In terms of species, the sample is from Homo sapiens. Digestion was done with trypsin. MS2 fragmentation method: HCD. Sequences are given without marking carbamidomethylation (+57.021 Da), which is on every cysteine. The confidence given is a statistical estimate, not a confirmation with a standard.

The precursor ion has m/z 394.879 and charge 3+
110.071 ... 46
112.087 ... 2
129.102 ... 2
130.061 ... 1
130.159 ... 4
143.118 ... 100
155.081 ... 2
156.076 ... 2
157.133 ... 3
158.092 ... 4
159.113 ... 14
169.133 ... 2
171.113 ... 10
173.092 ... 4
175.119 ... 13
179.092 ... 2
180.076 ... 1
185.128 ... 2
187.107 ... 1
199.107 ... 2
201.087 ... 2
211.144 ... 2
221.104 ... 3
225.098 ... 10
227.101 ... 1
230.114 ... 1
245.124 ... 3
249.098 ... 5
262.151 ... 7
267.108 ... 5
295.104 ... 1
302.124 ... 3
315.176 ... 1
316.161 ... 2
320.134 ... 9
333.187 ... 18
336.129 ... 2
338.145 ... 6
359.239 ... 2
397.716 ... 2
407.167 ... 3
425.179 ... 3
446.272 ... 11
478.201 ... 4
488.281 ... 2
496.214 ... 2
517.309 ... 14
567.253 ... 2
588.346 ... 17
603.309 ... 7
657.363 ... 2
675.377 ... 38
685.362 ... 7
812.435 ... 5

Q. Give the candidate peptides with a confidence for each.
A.
  GIAEHSAALASR (confidence 0.99)

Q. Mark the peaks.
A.
m/z 110.071: imm. H
m/z 112.087: imm. R-NH3
m/z 143.118: a2
m/z 157.133: int. IA-CO
m/z 158.092: y1-NH3
m/z 171.113: b2
m/z 173.092: int. AE-CO
m/z 175.119: y1
m/z 185.128: int. IA
m/z 201.087: int. AE
m/z 225.098: int. HS
m/z 230.114: int. SAA
m/z 245.124: y2-NH3
m/z 249.098: int. EH-H2O
m/z 262.151: y2
m/z 267.108: int. EH
m/z 315.176: y3-H2O
m/z 316.161: y3-NH3
m/z 320.134: int. AEH-H2O
m/z 333.187: y3
m/z 338.145: int. AEH
m/z 397.716: y8-H2O++
m/z 425.179: int. AEHS
m/z 446.272: y4
m/z 517.309: y5
m/z 588.346: y6
m/z 657.363: y7-H2O
m/z 675.377: y7
m/z 812.435: y8